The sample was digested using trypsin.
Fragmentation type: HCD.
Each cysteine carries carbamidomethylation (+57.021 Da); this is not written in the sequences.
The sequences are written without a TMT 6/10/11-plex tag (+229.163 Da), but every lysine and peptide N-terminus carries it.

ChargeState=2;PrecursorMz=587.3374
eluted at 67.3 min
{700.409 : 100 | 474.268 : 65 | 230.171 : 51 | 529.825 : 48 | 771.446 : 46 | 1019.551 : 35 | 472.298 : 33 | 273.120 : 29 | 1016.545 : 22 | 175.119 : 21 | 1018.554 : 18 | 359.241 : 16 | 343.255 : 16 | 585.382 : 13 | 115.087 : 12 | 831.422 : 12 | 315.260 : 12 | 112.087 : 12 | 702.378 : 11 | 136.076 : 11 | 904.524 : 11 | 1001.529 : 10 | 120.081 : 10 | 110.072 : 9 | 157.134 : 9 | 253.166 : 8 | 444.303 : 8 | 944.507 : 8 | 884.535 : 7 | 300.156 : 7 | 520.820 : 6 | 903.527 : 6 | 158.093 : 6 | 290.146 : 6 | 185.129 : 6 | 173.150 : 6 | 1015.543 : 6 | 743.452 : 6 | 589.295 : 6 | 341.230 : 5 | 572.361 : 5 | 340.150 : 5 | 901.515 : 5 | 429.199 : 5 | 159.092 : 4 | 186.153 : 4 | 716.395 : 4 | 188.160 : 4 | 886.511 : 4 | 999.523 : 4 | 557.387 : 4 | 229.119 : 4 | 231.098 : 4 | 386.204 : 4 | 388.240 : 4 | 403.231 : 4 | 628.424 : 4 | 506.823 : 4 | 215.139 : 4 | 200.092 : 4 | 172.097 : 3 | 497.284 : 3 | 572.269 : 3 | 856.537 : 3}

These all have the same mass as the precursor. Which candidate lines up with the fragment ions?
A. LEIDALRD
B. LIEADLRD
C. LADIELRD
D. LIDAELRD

A
Matched fragment ions of the b and y series: 13 for A, 9 for B, 7 for C and 7 for D.

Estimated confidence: almost certain, 99%
Matched peaks: 112.087 is imm. R-NH3; 157.134 is int(AL-CO); 185.129 is int(AL); 229.119 is int(ID); 230.171 is whole tag; 273.120 is y2-NH3; 290.146 is y2; 300.156 is int(IDA); 315.260 is a1; 341.230 is int(ALR); 343.255 is b1; 386.204 is y3-NH3; 403.231 is y3; 429.199 is int(EIDA); 444.303 is a2; 472.298 is b2; 474.268 is y4; 520.820 is b7++; 557.387 is a3; 572.269 is y5-NH3; 585.382 is b3; 589.295 is y5; 700.409 is b4; 702.378 is y6; 743.452 is a5; 771.446 is b5; 831.422 is y7; 856.537 is a6; 884.535 is b6